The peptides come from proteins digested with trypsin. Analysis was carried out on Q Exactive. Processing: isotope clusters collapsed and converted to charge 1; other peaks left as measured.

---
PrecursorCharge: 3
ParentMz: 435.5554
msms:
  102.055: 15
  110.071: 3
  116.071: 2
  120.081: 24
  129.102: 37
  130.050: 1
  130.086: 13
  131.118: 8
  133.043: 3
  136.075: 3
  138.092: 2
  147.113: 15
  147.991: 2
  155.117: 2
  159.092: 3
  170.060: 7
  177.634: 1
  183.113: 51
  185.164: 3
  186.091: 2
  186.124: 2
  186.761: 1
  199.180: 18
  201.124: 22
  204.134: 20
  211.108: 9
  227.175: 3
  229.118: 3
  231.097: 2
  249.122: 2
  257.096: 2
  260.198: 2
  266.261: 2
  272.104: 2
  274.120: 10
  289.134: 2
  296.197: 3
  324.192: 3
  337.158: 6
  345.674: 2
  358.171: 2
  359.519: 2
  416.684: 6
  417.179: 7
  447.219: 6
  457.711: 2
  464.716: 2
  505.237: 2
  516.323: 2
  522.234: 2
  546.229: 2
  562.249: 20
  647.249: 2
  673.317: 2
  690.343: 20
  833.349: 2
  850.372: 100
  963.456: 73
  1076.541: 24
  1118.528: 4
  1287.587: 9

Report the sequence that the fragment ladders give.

The precursor appears at m/z 435.5554 with charge 3+; its neutral mass is 1303.644 Da.

Starting from water plus a proton (19.018), the y series reads from the C-terminus:
y1 147.113: +128.095 = K
y2 204.134: +57.021 = G
y4 447.219: +243.085 = a gap consistent with D + Q, or E + N, or G + W
y5 562.249: +115.030 = D
y6 690.343: +128.094 = K
y7 850.372: +160.029 = C(+57.02)
y8 963.456: +113.084 = L/I
y9 1076.541: +113.085 = L/I
What remains between the final y ion and the whole peptide (MH+)? 228.11 = a gap consistent with D + L/I, or E + V, or M + P

Putting the steps together: [228.11 Da]LLC[Carbamidomethyl]KD[243.085 Da]GK. This is not a full sequence. Mass does not tell L from I, so L stands for either.

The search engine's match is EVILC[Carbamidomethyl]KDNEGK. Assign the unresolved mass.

228.11 = EV (calculated 228.111)
243.085 = NE (calculated 243.086)
Whole peptide: calculated 1303.644 Da, measured 1303.644.

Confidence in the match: confident
Ion assignments:
102.055 → a1
129.102 → y1-18
130.086 → y1-17
133.043 → immonium C(cam)
147.113 → y1
186.124 → y2-18
199.180 → int IL-28
201.124 → a2
204.134 → y2
211.108 → b2-18
227.175 → int IL
229.118 → b2
274.120 → int LC[Carbamidomethyl]
289.134 → int C[Carbamidomethyl]K
324.192 → b3-18
337.158 → y6-17(2+)
345.674 → y6(2+)
358.171 → int KDN
359.519 → y9(3+)
416.684 → y7-18(2+)
417.179 → y7-17(2+)
447.219 → y4
562.249 → y5
673.317 → y6-17
690.343 → y6
833.349 → y7-17
850.372 → y7
963.456 → y8
1076.541 → y9